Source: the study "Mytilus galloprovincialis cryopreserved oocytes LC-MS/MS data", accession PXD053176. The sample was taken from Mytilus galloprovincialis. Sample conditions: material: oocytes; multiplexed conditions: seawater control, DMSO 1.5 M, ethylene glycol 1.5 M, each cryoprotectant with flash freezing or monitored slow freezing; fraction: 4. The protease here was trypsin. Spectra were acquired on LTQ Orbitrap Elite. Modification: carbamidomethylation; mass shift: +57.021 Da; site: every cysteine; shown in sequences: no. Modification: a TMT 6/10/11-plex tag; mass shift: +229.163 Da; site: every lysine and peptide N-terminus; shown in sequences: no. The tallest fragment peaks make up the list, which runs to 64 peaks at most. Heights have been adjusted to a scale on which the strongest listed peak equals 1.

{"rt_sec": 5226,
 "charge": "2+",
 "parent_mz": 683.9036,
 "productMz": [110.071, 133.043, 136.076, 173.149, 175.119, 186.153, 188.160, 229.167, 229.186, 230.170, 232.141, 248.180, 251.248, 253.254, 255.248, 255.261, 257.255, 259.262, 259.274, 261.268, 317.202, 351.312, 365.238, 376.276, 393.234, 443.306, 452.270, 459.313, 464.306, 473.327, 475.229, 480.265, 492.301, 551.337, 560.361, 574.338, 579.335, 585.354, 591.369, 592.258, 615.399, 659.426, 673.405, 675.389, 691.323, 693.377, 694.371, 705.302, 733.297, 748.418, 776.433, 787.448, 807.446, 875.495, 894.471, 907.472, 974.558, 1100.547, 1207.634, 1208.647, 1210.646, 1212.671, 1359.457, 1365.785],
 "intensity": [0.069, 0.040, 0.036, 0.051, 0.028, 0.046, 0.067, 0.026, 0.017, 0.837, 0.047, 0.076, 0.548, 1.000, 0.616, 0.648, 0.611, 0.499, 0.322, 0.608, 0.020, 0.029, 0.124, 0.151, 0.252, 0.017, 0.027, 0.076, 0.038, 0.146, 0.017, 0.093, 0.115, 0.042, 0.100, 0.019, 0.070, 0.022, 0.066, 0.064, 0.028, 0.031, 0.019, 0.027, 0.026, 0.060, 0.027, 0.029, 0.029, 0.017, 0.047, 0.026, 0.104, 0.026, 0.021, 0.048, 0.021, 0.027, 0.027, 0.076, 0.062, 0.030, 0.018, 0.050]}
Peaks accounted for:
376.276,y1
473.327,y2
560.361,y3
675.389,y4
776.433,y5
875.495,y6
974.558,y7
393.234,b1
492.301,b2
591.369,b3
807.446,b5
894.471,b6
365.238,a1
464.306,a2
136.076,immonium Y
230.170,tag ion
Call: YVVTDSPK 90%
PTMs: only the fixed ones | Elemental formula: C57[13C]8H105N11[15N]2O18 | Monoisotopic mass: 1365.7910 Da | Intensity explained: 25% | Cleavages seen: 7 of 7 | Protein: Tripeptidyl-peptidase 2 (MGAL_10B047648, A0A8B6H8W7) | Taxon: Mytilus galloprovincialis